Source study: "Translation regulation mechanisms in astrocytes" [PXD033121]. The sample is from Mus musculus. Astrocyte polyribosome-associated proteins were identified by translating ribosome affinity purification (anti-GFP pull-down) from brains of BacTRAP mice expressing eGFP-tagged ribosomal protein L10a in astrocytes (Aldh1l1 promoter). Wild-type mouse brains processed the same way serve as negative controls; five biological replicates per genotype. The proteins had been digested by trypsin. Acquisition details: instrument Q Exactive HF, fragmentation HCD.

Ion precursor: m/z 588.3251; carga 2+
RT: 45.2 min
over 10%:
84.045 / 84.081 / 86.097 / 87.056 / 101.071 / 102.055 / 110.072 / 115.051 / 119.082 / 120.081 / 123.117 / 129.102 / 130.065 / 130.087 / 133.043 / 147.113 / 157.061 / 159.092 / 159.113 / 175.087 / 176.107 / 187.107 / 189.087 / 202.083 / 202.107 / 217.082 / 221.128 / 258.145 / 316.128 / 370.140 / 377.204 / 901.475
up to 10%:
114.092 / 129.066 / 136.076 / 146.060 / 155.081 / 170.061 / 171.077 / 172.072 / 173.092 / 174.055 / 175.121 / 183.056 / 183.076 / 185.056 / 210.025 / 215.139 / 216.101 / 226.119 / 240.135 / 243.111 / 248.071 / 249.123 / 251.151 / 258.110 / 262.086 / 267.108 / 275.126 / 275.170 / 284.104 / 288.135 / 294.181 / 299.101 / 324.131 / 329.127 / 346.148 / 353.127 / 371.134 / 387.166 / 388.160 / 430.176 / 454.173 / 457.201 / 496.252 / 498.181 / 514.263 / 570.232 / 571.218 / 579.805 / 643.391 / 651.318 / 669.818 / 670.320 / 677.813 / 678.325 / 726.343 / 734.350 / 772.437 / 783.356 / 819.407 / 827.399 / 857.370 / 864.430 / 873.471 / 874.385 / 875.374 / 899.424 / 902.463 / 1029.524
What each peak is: no ion series assigned
Matches: no confident match